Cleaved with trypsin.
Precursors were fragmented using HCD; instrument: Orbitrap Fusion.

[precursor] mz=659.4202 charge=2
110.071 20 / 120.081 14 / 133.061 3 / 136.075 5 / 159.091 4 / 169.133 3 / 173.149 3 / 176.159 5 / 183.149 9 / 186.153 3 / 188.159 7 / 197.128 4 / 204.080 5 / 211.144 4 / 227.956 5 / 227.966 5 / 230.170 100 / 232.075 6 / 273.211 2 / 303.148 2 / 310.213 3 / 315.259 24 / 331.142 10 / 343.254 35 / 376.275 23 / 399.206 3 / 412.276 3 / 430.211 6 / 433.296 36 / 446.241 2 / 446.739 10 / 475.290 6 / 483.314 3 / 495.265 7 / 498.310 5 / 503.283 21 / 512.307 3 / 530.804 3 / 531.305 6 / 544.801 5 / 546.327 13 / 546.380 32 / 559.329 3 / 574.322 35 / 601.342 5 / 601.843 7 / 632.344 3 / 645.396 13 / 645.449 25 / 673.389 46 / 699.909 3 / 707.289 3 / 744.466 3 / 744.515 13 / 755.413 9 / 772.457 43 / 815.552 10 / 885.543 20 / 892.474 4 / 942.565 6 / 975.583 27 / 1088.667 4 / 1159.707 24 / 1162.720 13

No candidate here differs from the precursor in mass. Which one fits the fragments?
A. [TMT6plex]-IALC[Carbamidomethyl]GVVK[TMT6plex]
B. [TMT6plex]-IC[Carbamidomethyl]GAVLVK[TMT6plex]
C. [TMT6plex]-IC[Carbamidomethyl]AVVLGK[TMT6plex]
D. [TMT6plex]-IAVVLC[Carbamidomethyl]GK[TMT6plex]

[TMT6plex]-IC[Carbamidomethyl]AVVLGK[TMT6plex], candidate C.

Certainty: firm
Interpreted peaks: 204.080 (int. C[Carbamidomethyl]A-CO) | 230.170 (tag ion) | 232.075 (int. C[Carbamidomethyl]A) | 315.259 (a1) | 331.142 (int. C[Carbamidomethyl]AV) | 343.254 (b1) | 376.275 (y1) | 430.211 (int. C[Carbamidomethyl]AVV) | 433.296 (y2) | 475.290 (a2) | 503.283 (b2) | 546.327 (a3) | 546.380 (y3) | 574.322 (b3) | 645.396 (a4) | 645.449 (y4) | 673.389 (b4) | 744.466 (a5) | 744.515 (y5) | 772.457 (b5) | 815.552 (y6) | 885.543 (b6) | 942.565 (b7) | 975.583 (y7)